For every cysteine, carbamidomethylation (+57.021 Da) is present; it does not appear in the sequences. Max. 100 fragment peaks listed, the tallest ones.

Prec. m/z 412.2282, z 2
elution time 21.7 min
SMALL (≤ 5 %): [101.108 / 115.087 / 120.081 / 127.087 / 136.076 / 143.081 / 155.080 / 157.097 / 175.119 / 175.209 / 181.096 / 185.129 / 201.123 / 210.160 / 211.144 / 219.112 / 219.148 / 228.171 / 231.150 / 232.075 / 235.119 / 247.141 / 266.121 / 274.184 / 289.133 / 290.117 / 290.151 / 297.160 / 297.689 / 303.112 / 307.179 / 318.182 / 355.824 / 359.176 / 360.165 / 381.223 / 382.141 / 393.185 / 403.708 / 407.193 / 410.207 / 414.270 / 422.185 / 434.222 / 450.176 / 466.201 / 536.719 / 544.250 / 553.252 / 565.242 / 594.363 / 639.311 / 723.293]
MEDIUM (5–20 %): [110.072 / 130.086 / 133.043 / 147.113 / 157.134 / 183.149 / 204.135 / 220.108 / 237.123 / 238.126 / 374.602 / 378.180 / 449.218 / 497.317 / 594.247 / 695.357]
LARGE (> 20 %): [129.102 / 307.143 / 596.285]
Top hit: KVFAACK (almost certain, 99%)
Modifications: only the fixed ones; Chemical formula: C37H62N10O9S; Calculated monoisotopic mass: 822.4422 Da; Error: -0.4 ppm; Explained intensity: 60%; Bonds covered: 6 of 6; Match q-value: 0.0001; Precursor neutral mass: 822.442 Da; Order not shown by the fragments: none
Assignments:
* 147.113 = y1
* 307.143 = y2
* 378.180 = y3
* 449.218 = y4
* 596.285 = y5
* 695.357 = y6
* 228.171 = b2
* 129.102 = y1-H2O
* 130.086 = y1-NH3
* 289.133 = y2-H2O
* 290.117 = y2-NH3
* 210.160 = b2-H2O
* 211.144 = b2-NH3
* 101.108 = a1
* 290.151 = FAA internal
* 303.112 = AAC internal
* 318.182 = VFA internal
* 120.081 = imm(F)
* 133.043 = imm(C(cam))

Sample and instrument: The enzyme used for digestion was trypsin. Instrument = Q Exactive.